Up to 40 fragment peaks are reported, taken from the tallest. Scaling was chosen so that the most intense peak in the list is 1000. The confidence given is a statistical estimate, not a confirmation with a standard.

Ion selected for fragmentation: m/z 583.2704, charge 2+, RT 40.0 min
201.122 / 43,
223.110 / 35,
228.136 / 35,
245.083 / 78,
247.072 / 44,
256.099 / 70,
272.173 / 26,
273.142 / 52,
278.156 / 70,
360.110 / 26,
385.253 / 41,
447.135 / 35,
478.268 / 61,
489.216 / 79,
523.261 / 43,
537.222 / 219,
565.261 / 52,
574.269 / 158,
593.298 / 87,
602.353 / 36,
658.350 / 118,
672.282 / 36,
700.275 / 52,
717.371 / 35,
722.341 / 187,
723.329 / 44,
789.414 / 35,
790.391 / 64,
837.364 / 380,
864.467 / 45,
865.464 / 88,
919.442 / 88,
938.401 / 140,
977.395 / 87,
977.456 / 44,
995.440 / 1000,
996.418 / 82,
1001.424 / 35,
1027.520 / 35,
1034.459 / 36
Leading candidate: GLGTDEDSIMK (prob. 0.99)
PTMs: none; Formula: C47H80N12O20S; Precursor error: -6.0 ppm; Matched intensity: 59%; Bonds covered: 7 of 10; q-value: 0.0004; Measured neutral mass: 1164.526 Da
Assigned peaks: int. SI at 201.122 | b3+ at 228.136 | y2+ at 278.156 | int. DEDS at 447.135 | y4+ at 478.268 | y9-H2O++ at 489.216 | prec-H2O++ at 574.269 | y5+ at 593.298 | y6+ at 722.341 | y7+ at 837.364 | y8+ at 938.401 | y9+ at 995.440 | b10-H2O+ at 1001.424

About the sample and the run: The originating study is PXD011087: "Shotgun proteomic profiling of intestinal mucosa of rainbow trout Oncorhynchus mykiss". Derived from Oncorhynchus mykiss. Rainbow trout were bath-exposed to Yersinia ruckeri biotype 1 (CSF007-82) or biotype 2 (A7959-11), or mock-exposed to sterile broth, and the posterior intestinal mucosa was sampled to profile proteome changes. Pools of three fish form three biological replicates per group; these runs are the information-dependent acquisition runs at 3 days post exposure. Experimental condition: material: posterior intestinal mucosa; treatment: Yersinia ruckeri biotype 2 (A7959-11) bath exposure; time: 3 days post exposure; extract: FASP tryptic digest. Protein digestion was performed with trypsin. Acquisition was done on TripleTOF 5600.